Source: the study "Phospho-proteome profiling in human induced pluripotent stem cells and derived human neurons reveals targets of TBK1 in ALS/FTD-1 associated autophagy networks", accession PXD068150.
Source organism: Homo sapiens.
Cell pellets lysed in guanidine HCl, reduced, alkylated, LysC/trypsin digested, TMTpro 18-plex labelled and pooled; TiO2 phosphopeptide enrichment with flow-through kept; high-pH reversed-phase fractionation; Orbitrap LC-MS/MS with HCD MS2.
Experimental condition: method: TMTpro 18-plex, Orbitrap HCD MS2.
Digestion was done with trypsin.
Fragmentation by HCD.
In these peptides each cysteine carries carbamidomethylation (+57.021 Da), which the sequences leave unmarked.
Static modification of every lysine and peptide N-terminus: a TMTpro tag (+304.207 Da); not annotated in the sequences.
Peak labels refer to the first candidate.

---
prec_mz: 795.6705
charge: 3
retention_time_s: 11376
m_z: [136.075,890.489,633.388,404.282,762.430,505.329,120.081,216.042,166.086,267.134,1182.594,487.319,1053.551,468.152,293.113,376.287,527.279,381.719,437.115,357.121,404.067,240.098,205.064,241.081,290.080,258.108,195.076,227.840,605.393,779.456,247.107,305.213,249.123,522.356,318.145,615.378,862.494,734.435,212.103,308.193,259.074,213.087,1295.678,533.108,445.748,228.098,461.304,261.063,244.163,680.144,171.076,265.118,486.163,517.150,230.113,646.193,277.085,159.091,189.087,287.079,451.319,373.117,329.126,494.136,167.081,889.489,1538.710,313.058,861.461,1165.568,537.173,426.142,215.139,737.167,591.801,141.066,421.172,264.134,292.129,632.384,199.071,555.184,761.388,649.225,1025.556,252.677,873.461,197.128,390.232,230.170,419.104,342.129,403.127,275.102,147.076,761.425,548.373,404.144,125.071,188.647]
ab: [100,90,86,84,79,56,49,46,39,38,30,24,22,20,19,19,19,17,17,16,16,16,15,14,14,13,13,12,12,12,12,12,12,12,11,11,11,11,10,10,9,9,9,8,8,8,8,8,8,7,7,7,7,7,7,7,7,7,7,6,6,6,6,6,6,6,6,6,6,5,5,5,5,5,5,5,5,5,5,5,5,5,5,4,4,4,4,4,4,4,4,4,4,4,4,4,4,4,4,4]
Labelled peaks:
immonium Y: 136.08
b5: 890.49
b3: 633.39
b1: 404.28
b4: 762.43
b2: 505.33
immonium F: 120.08
immonium Y(ph): 216.04
y1: 166.09
y2: 267.13
b7: 1182.59
b2-H2O: 487.32
b6: 1053.55
int. ELY[+79.9663]-H2O: 468.15
int. YE: 293.11
a1: 376.29
int. CEM[+15.9949]: 437.12
int. LY[+79.9663]: 357.12
int. Y[+79.9663]C: 404.07
int. QE-H2O: 240.10
int. M[+15.9949]G: 205.06
int. CE: 290.08
int. QE: 258.11
a3: 605.39
intact tag: 305.21
y2-H2O: 249.12
b3-H2O: 615.38
a5: 862.49
a4: 734.44
int. TQ-H2O: 212.10
int. EM[+15.9949]-H2O: 259.07
b8: 1295.68
int. Y[+79.9663]CE: 533.11
int. Y[+79.9663]CEM[+15.9949]: 680.14
int. ST-H2O: 171.08
int. YE-CO: 265.12
int. ELY[+79.9663]: 486.16
int. LY[+79.9663]C: 517.15
int. TQ: 230.11
int. ELY[+79.9663]C: 646.19
int. EM[+15.9949]: 277.09
int. ST: 189.09
int. LY[+79.9663]-CO: 329.13
int. CEM[+15.9949]G: 494.14
b9: 1538.71
b7-NH3: 1165.57
int. EQY: 421.17
int. QY-CO: 264.13
int. QY: 292.13
int. YELY[+79.9663]: 649.23
a6: 1025.56
b5-NH3: 873.46
int. CEM[+15.9949]-H2O: 419.10
int. YE-H2O: 275.10
Assignment: VTQEQYELY[+79.9663]CEM[+15.9949]GSTF
Estimated probability: 50%
Could also be: VTQEQYELYCEM[+15.9949]GS[+79.9663]TF, 45%
The site of the modification is ambiguous.
Precursor neutral mass: 2383.990 Da